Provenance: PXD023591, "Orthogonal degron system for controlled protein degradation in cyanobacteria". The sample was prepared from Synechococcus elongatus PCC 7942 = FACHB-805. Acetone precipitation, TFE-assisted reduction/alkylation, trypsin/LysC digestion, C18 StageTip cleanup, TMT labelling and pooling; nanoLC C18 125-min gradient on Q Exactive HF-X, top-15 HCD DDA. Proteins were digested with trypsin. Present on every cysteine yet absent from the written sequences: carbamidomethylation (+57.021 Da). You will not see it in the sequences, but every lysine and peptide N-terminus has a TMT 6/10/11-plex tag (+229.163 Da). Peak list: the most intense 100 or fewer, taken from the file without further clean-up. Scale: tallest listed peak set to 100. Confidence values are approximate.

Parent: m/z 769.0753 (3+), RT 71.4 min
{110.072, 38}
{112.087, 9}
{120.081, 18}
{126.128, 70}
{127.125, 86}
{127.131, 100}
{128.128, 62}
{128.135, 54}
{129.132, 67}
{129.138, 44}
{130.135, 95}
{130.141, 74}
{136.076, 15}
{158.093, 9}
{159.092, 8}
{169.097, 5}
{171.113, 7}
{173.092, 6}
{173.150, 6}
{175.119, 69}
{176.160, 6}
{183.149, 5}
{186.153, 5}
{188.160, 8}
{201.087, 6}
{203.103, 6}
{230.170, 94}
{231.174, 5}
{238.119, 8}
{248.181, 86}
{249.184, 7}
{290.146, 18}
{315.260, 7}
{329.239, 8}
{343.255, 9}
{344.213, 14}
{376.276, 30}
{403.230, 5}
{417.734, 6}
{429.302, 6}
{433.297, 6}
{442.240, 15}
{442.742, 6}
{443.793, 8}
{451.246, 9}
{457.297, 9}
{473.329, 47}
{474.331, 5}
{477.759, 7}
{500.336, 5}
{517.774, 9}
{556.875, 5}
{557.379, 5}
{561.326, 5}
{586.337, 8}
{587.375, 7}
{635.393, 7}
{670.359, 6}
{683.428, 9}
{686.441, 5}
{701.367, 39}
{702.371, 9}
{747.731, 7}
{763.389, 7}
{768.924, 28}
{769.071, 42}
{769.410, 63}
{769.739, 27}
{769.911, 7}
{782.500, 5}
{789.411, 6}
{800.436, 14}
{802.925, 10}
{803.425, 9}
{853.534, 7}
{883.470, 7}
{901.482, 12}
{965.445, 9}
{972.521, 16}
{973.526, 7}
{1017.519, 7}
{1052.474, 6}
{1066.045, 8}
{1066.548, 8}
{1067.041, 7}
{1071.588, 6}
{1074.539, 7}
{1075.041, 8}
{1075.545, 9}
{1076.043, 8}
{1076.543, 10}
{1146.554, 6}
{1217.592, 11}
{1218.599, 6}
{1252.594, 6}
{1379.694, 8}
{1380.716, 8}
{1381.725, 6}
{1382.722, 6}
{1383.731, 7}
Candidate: NLEDVTAVAEAEQFRLDR
Confidence: firm, 99%
PTMs: only the fixed ones
Monoisotopic mass: 2304.1913 Da
Error: +5.5 ppm
Bond coverage: 13 of 17
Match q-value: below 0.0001
Precursor neutral mass: 2304.204 Da
Stretches of unproven order: A9-E10, A11-E12, Q13-R15
Interpreted peaks:
| m/z | ion |
|---|---|
| 127.131 | tag reporter |
| 130.135 | tag reporter |
| 230.170 | whole tag |
| 127.125 | tag reporter |
| 130.141 | tag reporter |
| 126.128 | tag reporter |
| 175.119 | y1 |
| 129.132 | tag reporter |
| 769.410 | parent^3+ M+1 |
| 128.128 | tag reporter |
| 128.135 | tag reporter |
| 129.138 | tag reporter |
| 769.071 | parent^3+ |
| 701.367 | b4 |
| 769.739 | parent^3+ M+2 |
| 120.081 | immonium F |
| 290.146 | y2 |
| 972.521 | b7 |
| 800.436 | b5 |
| 344.213 | b1 |
| 901.482 | b6 |
| 1217.592 | y10-17 |
| 802.925 | y14^2+ |
| 803.425 | y14^2+ M+1 |
| 457.297 | b2 |
| 702.371 | b4 M+1 |
| 158.093 | y1-17 |
| 517.774 | y8^2+ |
| 112.087 | immonium R-17 |
| 1066.045 | b17^2+ |
| 586.337 | b3 |
| 1066.548 | b17^2+ M+1 |
| 883.470 | b6-18 |
| 1017.519 | y8-17 |
| 1067.041 | b17^2+ M+2 |
| 973.526 | b7 M+1 |
| 763.389 | parent-17^3+ |
| 1071.588 | b8 |
| 1146.554 | y9-17 |
| 429.302 | a2 |
| 1218.599 | y10-17 M+1 |
| 417.734 | y6^2+ |
| 403.230 | y3 |
| 231.174 | whole tag M+1 |